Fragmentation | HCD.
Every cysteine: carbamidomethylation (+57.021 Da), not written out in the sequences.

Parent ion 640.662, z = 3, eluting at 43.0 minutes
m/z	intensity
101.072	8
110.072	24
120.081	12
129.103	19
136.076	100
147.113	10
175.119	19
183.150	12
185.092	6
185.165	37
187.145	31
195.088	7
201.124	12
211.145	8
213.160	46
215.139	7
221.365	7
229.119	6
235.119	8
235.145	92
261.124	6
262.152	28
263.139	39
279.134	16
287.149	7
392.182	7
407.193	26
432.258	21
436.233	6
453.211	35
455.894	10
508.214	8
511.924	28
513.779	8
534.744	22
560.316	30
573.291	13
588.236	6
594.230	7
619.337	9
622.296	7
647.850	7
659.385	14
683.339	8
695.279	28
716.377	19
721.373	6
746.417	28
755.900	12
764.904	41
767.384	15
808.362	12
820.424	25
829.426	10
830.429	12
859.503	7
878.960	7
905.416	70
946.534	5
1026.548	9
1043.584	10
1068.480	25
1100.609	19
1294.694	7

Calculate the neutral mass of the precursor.
M = (m/z − 1.00728) × 3 = 1918.964 Da.

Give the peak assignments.
| m/z | ion |
|---|---|
| 101.072 | Q immonium |
| 110.072 | H immonium |
| 136.076 | Y immonium |
| 175.119 | y(1)+ |
| 185.092 | internal PS |
| 195.088 | internal HG |
| 201.124 | internal SL |
| 229.119 | internal VE |
| 235.119 | internal PH |
| 235.145 | a(2)+ |
| 262.152 | y(2)+ |
| 263.139 | b(2)+ |
| 392.182 | b(3)+ |
| 432.258 | y(4)+ |
| 513.779 | y(10)-NH3++ |
| 560.316 | y(5)+ |
| 619.337 | y(12)++ |
| 622.296 | b(12)-H2O++ |
| 647.850 | y(13)++ |
| 659.385 | y(6)+ |
| 716.377 | y(14)++ |
| 746.417 | y(7)+ |
| 755.900 | y(15)-H2O++ |
| 764.904 | y(15)++ |
| 820.424 | y(16)-H2O++ |
| 829.426 | y(16)++ |
| 859.503 | y(8)+ |
| 878.960 | y(17)++ |
| 946.534 | y(9)+ |
| 1043.584 | y(10)+ |
| 1100.609 | y(11)+ |
| 1294.694 | y(13)+ |

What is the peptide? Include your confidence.
YVEPHGHGPSLSVQGLSR (confident, 99%)

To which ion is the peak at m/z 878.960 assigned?
At m/z 878.960 the ion is y(17)++, which denotes the last 17 residues (VEPHGHGPSLSVQGLSR), charge 2+.